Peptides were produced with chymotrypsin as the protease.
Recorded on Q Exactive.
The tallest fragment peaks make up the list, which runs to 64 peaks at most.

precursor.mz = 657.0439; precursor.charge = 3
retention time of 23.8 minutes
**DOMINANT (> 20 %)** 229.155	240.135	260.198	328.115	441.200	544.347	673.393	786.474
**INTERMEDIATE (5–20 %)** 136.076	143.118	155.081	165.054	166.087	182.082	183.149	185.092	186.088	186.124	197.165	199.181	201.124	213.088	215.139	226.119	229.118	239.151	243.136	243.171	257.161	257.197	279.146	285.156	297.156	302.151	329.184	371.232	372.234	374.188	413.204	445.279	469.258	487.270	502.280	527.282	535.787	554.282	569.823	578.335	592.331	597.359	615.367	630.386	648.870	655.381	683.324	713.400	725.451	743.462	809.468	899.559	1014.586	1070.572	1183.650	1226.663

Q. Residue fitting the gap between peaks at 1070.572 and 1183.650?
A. The spacing comes out at 113.078. That corresponds to leucine or isoleucine (L/I), residue mass 113.084.

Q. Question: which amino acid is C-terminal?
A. L/I, leucine or isoleucine.

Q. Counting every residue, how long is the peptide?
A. It has 17 residues.

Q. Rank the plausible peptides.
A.
1) KKMNKLPDDIIEVGQKL [high, 99%]

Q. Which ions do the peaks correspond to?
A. 243.17 y2-NH3; 257.20 b2; 260.20 y2; 285.16 internal-VGQ; 328.12 internal-PDD; 371.23 y3-NH3; 372.23 b6^2; 374.19 internal-KMN; 441.20 internal-LPDD; 445.28 y4; 487.27 internal-MNKL; 502.28 b4; 527.28 b9-NH3^2; 535.79 b9^2; 544.35 y5; 554.28 internal-PDDII; 592.33 b10^2; 630.39 b5; 648.87 b11^2; 655.38 y6-H2O; 673.39 y6; 683.32 internal-PDDIIE; 713.40 b12^2; 725.45 b6-H2O; 743.46 b6; 786.47 y7; 899.56 y8; 1014.59 y9; 1070.57 b9; 1183.65 b10; 1226.66 y11

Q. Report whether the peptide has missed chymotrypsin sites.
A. No, none.